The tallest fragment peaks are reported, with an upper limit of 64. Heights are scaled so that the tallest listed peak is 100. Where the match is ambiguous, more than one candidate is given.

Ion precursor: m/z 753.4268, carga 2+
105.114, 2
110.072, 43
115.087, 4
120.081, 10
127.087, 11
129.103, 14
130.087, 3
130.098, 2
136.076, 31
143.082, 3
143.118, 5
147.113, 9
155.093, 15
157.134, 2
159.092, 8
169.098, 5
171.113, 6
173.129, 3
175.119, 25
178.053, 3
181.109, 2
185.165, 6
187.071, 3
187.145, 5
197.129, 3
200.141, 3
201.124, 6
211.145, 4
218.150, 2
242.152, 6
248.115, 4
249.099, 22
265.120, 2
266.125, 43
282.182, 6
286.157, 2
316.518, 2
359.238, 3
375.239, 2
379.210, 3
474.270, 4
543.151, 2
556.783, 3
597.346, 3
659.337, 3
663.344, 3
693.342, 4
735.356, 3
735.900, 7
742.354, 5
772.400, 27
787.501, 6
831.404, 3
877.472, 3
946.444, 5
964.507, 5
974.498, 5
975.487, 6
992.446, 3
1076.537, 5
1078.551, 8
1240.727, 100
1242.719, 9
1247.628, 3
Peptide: HQPENLTLVVLSR
Match confidence: 85%
Measured neutral mass: 1504.839 Da | Order not fixed by the main ion series: H1-Q2, P3-L6, T7-V10, L11-S12
Annotated peaks: 110.07 (imm H) | 173.13 (internal LS-CO) | 175.12 (y1) | 201.12 (internal LS) | 248.12 (b2-H2O) | 249.10 (b2-NH3) | 266.13 (b2) | 375.24 (y3) | 787.50 (y7) | 1240.73 (y11)

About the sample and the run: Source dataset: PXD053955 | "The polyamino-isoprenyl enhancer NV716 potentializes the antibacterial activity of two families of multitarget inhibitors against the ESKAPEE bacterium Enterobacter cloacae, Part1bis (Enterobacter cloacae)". Derived from Enterobacter cloacae. Recorded for this sample: strain: ATCC 23355; material: cell lysate; extract: streptavidin enrichment of click-labelled proteins. Digestion was done with trypsin. Note that the instrument was Q Exactive Plus. The peak lists were processed by MaxQuant, which moves fragments of known charge to their 1+ m/z.